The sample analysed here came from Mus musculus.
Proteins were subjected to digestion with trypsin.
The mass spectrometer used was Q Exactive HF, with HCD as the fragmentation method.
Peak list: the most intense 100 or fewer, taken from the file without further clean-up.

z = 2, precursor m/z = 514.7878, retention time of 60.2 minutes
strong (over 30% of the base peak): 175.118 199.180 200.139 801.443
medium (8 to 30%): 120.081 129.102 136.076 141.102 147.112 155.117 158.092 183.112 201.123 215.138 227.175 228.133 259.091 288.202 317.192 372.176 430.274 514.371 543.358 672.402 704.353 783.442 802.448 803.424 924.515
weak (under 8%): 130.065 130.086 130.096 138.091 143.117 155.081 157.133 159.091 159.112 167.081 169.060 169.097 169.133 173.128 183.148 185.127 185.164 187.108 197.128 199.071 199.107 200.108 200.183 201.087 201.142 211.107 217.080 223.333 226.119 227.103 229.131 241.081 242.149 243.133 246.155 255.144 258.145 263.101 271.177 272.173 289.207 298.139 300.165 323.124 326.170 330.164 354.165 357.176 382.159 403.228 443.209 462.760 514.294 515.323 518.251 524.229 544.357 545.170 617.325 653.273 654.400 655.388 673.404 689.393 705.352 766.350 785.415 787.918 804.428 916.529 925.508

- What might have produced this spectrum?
  1. NIEEILAAR - 99%

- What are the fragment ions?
  157.133	internal LA-CO
158.092	y1-NH3
175.118	y1
185.127	internal LA
199.180	internal IL-CO
200.139	a2
200.183	internal IL-CO iso1
211.107	b2-NH3
215.138	internal IE-CO
227.175	internal IL
228.133	b2
229.131	y2-NH3
241.081	internal EE-H2O
243.133	internal IE
246.155	y2
259.091	internal EE
300.165	y3-NH3
317.192	y3
354.165	internal IEE-H2O
357.176	b3
372.176	internal IEE
430.274	y4
543.358	y5
544.357	y5 iso1
672.402	y6
673.404	y6 iso1
801.443	y7
802.448	y7 iso1

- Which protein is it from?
  DNL-type zinc finger protein (Dnlz, Q9D113), residues 128 to 136.

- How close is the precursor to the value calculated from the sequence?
  Taking 514.7904 as the calculated m/z, the error equals -5.0 ppm.

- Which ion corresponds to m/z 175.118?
  You are looking at y1 at m/z 175.118, which corresponds to the last residue (R), charge 1+.